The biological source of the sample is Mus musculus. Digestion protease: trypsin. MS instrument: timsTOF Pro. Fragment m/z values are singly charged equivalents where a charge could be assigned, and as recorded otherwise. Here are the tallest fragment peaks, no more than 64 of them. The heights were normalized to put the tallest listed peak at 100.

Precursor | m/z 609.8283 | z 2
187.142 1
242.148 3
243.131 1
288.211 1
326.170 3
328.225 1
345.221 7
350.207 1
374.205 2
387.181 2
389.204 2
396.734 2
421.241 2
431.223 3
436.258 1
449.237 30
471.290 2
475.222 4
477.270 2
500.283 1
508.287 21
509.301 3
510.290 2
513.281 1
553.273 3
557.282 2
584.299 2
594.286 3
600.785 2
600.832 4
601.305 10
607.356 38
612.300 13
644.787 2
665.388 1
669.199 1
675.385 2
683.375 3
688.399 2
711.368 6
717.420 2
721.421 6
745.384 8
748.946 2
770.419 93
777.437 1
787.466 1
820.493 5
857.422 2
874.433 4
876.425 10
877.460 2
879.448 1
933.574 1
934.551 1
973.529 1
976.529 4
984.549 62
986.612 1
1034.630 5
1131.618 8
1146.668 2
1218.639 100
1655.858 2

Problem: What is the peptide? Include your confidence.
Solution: SFK[hydroxyisobutyryl]YVYGLR [strong]

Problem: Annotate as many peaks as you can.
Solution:
y3	345.221
y4	508.287
y5	607.356
y6	770.419
y7	984.549
y8	1131.618
b3	449.237
b4	612.300
b5	711.368
b6	874.433
b3-H2O	431.223
b4-H2O	594.286
a3	421.241
a5	683.375
int. K[hydroxyisobutyryl]YV	477.270

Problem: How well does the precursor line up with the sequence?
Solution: The error is -2.0 ppm, given a calculated m/z of 609.8295.

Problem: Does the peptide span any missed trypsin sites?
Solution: No missed cleavages.

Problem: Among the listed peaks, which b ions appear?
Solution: b3, b4, b5 and b6.